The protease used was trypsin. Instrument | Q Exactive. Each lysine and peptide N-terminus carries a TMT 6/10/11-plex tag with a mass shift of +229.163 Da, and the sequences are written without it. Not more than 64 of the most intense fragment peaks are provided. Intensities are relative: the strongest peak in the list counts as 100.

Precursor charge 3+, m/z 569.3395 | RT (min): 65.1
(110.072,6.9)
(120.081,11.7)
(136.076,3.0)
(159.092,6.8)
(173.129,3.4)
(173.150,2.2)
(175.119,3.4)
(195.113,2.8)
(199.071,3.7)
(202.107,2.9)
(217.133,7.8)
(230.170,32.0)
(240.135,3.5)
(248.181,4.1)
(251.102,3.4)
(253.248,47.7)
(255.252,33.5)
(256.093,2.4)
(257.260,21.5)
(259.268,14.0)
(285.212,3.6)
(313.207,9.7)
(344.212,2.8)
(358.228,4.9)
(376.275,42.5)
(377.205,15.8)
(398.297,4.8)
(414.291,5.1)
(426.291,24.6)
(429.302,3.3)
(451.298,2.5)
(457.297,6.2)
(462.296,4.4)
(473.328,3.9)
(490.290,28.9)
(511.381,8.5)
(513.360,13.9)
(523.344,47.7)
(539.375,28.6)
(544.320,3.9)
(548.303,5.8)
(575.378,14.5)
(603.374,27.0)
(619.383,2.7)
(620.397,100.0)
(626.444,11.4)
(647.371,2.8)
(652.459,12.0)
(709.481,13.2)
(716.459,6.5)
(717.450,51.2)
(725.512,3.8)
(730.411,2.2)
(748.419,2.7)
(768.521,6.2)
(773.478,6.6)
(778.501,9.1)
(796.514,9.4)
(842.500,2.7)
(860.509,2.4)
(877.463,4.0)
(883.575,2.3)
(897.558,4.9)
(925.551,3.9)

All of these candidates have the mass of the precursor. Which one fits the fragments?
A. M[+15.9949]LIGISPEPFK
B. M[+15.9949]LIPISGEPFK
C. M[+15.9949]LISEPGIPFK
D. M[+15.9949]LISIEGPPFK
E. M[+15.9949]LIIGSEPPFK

M[+15.9949]LIIGSEPPFK, labeled E. How many b and y ions match? 8 for A, 6 for B, 6 for C, 7 for D and 10 for E.

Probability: 0.99
Peak annotations: y1 (376.275); y2 (523.344); y3 (620.397); y4 (717.450); b1 (377.205); b2 (490.290); b3 (603.374); b4 (716.459); b5 (773.478); b6 (860.509); b2-CH4SO (426.291); b3-CH4SO (539.375); b4-CH4SO (652.459); b5-CH4SO (709.481); b6-CH4SO (796.514); b6-H2O (842.500); b7-CH4SO (925.551); a2 (462.296); a3 (575.378); PP internal (195.113); imm. F (120.081); intact tag (230.170)